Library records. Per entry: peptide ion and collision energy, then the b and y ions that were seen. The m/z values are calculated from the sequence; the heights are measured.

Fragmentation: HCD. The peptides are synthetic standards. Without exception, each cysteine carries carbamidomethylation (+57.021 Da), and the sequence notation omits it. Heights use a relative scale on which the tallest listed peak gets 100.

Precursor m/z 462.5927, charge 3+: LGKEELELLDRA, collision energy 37
(171.113,7) = b2,(246.156,39) = y2
(361.183,50) = y3,(428.250,10) = b4
(474.267,100) = y4,(557.293,30) = b5
(587.351,79) = y5,(670.377,12) = b6
(716.394,26) = y6,(799.420,11) = b7
(958.520,7) = y8,(1087.563,12) = y9

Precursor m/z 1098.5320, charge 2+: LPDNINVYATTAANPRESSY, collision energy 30
(211.144,7) = b2,(326.171,14) = b3
(440.214,100) = b4,(553.298,42) = b5
(634.299,2) = y12^2,(641.289,3) = y5
(667.341,26) = b6,(738.342,48) = y6
(766.409,28) = b7,(852.385,23) = y7
(856.442,2) = b16^2,(923.422,24) = y8
(929.473,7) = b8,(964.479,1) = b18^2
(994.459,25) = y9,(1000.510,5) = b9
(1041.990,6) = y19^2,(1095.506,29) = y10
(1101.557,1) = b10,(1196.554,47) = y11
(1202.605,1) = b11,(1267.591,67) = y12
(1273.642,1) = b12,(1344.679,1) = b13
(1430.655,96) = y13,(1458.722,2) = b14
(1529.723,19) = y14,(1643.766,34) = y15
(1756.850,4) = y16,(1870.893,1) = y17
(1985.920,2) = y18

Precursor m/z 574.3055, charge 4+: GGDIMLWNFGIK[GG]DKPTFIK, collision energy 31
(115.050,17) = b2,(147.113,21) = y1
(204.136,12) = y3^2,(230.077,42) = b3
(260.197,21) = y2,(303.186,3) = y5^2
(343.161,21) = b4,(407.265,8) = y3
(469.938,3) = y11^3,(474.202,26) = b5
(545.816,23) = y8^2,(569.979,3) = y13^3
(587.286,16) = b6,(602.358,18) = y9^2
(605.366,20) = y5,(607.673,4) = y14^3
(630.869,85) = y10^2,(704.403,86) = y11^2
(733.461,20) = y6,(761.425,100) = y12^2
(848.488,28) = y7,(854.464,91) = y13^2
(911.007,32) = y14^2,(976.527,15) = y15^2
(1090.625,11) = y8

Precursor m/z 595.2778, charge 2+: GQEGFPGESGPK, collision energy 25
(186.087,35) = b2,(301.187,1) = y3
(315.130,12) = b3,(336.172,6) = y7^2
(372.151,3) = b4,(388.219,4) = y4
(502.738,3) = y10^2,(519.220,15) = b5
(574.283,5) = y6,(671.336,100) = y7
(818.404,10) = y8,(875.426,35) = y9
(1004.468,42) = y10

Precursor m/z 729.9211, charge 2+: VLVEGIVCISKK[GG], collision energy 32
(213.160,100) = b2,(261.156,26) = y1
(312.228,15) = b3,(389.251,28) = y2
(441.271,6) = b4,(476.283,51) = y3
(498.292,14) = b5,(589.367,18) = y4
(611.376,12) = b6,(680.387,4) = y11^2
(749.397,63) = y5,(848.466,77) = y6
(961.550,13) = y7,(1018.571,62) = y8
(1070.591,14) = b10,(1147.614,47) = y9
(1246.682,36) = y10

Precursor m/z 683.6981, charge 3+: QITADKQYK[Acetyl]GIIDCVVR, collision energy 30
(175.119,13) = y1,(242.150,18) = b2
(274.187,6) = y2,(373.256,5) = y3
(381.202,3) = y6^2,(533.286,32) = y4
(551.308,13) = y9^2,(588.306,3) = b10^2
(632.840,2) = y10^2,(648.313,56) = y5
(657.357,2) = b6,(760.916,11) = y12^2
(761.397,84) = y6,(818.430,10) = y13^2
(853.948,14) = y14^2,(874.482,15) = y7
(904.472,71) = y15^2,(931.503,100) = y8
(948.479,34) = b8,(961.014,4) = y16^2
(1101.609,18) = y9,(1264.672,14) = y10
(1392.730,3) = y11

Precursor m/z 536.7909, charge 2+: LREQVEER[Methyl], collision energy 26
(189.135,34) = y1,(270.192,6) = b2
(318.177,100) = y2,(399.235,4) = b3
(447.220,2) = y3,(480.249,2) = y7^2
(527.294,2) = b4,(546.288,4) = y4
(626.362,5) = b5,(674.347,7) = y5
(755.405,87) = b6,(803.389,24) = y6
(884.447,38) = b7